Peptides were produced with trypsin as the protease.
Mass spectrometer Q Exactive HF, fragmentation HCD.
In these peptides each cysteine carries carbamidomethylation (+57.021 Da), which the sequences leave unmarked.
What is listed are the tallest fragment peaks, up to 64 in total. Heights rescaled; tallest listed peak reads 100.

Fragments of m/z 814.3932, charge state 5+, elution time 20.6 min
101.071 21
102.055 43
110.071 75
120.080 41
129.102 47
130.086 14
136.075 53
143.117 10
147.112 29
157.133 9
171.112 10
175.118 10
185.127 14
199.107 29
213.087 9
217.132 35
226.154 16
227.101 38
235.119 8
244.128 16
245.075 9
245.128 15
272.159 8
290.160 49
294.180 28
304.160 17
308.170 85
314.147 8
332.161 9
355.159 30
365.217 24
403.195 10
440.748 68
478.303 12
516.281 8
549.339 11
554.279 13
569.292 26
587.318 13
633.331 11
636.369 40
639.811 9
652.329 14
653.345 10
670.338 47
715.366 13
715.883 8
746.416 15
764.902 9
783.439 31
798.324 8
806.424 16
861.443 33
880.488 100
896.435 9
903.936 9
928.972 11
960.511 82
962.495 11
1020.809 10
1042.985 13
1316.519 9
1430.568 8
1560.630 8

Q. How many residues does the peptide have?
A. 36 residues long.

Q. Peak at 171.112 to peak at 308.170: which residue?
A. The difference is 137.058, which corresponds to histidine (H), residue mass 137.059.

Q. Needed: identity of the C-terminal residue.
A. That is lysine (K).

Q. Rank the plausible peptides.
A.
  GIHPDLIDVPKDEVTPEQYDERPADDNEPFSALAFK 99%

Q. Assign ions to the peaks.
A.
* 147.112 = y1 +K
* 294.180 = y2 +F
* 365.217 = y3 +A
* 478.303 = y4 +L
* 549.339 = y5 +A
* 636.369 = y6 +S
* 783.439 = y7 +F
* 880.488 = y8 +P
* 440.748 = y8^2
* 903.936 = y16^2
* 1042.985 = y18^2 +YD
* 171.112 = b2 +GI
* 308.170 = b3 +H
* 633.331 = b6 +PDL
* 746.416 = b7 +I
* 861.443 = b8 +D
* 960.511 = b9 +V
* 715.366 = b13^2
* 764.902 = b14^2 +V
* 129.102 = y1-H2O
* 130.086 = y1-NH3
* 290.160 = b3-H2O
* 806.424 = b15-H2O^2
* 143.117 = a2
* 157.133 = int AL-CO
* 185.127 = int AL
* 199.107 = int TP
* 213.087 = int PD
* 217.132 = int PF-CO
* 226.154 = int PK
* 227.101 = int PE
* 235.119 = int HP
* 244.128 = int KD
* 245.075 = int DE
* 245.128 = int PF
* 272.159 = int SAL
* 314.147 = int PFS-H2O
* 332.161 = int PFS
* 355.159 = int PEQ
* 403.195 = int PFSA
* 516.281 = int PFSAL
* 554.279 = int PDLID
* 569.292 = int PKDEV
* 587.318 = int PFSALA
* 653.345 = int PDLIDV
* 670.338 = int PKDEVT
* 101.071 = Q immonium
* 102.055 = E immonium
* 110.071 = H immonium
* 120.080 = F immonium
* 136.075 = Y immonium